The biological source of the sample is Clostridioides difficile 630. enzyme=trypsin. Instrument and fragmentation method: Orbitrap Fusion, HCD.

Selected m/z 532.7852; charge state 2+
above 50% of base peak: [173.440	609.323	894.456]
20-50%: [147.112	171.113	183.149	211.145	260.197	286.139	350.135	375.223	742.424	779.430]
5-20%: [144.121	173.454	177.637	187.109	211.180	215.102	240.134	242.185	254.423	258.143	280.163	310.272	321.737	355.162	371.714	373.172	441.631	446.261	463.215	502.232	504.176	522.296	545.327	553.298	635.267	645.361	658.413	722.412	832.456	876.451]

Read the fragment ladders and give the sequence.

The precursor's neutral mass is 1063.556 Da, given m/z 532.7852 and charge 2+.

y ladder (C-terminus first), start = water + proton (19.018):
y1 147.112: +128.094 = K
y2 260.197: +113.085 = L/I
y3 375.223: +115.026 = D
y4 522.296: +147.073 = F
y5 609.323: +87.027 = S
y6 722.412: +113.089 = L/I
y7 779.430: +57.018 = G
y8 894.456: +115.026 = D
What remains between the final y ion and the whole peptide (MH+)? 170.11 = a gap consistent with A + V, or G + L/I

With a proton (1.007) as the starting point, the b ladder from the N-terminus reads:
b2 171.113: +170.106 = a gap consistent with A + V, or G + L/I
b3 286.139: +115.026 = D

From these steps alone: {170.106}DGLSFDLK. L is written for L/I.

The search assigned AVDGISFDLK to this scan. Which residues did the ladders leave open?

AV accounts for the 170.106 gap (calc. 170.106).
Its calculated mass is 1063.555 Da, and the precursor gives 1063.556.

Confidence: 99%
Fragment annotation:
894.46: y8
609.32: y5
260.20: y2
171.11: b2
350.14: internal-SFD
779.43: y7
286.14: b3
147.11: y1
375.22: y3
722.41: y6
522.30: y4
373.17: internal-DGIS
463.22: internal-ISFD
258.14: a3
215.10: internal-VD
242.19: y2-H2O
876.45: y8-H2O
187.11: internal-VD-CO